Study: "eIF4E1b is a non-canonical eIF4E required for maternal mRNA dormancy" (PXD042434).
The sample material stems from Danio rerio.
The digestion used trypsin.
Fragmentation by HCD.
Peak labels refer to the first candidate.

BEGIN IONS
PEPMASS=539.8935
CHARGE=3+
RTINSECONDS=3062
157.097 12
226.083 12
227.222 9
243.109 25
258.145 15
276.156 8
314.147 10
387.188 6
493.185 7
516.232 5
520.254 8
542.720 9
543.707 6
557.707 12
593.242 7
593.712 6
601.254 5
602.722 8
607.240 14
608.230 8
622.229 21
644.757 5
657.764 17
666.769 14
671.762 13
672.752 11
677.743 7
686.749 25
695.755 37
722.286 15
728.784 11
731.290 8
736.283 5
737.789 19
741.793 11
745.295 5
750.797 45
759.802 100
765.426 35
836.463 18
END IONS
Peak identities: 276.16 is y2 +EK | 601.25 is y10^2 | 666.77 is y11^2 +M | 731.29 is y12^2 +E | 759.80 is y13^2 +G | 157.10 is b2 +VG | 387.19 is y3-18 | 516.23 is y4-18 | 657.76 is y11-18^2 | 722.29 is y12-18^2 | 750.80 is y13-18^2 | 258.15 is a3
Candidate: VGEMTSQLAEEEEK and a calcium ion in place of two protons (+37.947 Da), position not fixed by the fragments
Posterior probability: 0.40
Alternatives: none in contention
Neutral mass: 1616.659 Da